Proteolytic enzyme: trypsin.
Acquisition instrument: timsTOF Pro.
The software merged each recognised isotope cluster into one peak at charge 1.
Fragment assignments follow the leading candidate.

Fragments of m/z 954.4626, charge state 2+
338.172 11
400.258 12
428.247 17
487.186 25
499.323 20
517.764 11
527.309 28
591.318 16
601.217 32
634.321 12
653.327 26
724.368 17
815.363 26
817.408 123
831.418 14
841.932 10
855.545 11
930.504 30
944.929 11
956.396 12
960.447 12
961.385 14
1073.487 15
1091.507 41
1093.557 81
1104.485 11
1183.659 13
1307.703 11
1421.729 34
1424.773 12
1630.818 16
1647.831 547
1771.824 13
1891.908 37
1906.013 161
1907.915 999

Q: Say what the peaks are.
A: [(591.318, "y5"), (817.408, "y7 +PE"), (930.504, "y8 +L"), (1093.557, "y9 +Y"), (1307.703, "y10 +K(hib)"), (1421.729, "y11 +N"), (1647.831, "y13 +PE"), (487.186, "b4"), (815.363, "b6 +NK(hib)"), (1091.507, "b8 +YL"), (1630.818, "y13-NH3"), (961.385, "b7-NH3"), (1073.487, "b8-H2O"), (1907.915, "precursor")]

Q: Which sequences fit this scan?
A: MEPENK(hib)YLPELMAEK - 90%

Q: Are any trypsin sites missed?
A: No missed sites.

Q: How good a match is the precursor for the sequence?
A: With a calculated m/z of 954.4601, the error comes to +2.6 ppm.

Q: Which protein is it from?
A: KH domain-containing, RNA-binding, signal transduction-associated protein 1 (Khdrbs1, Q60749), residues 97 to 111.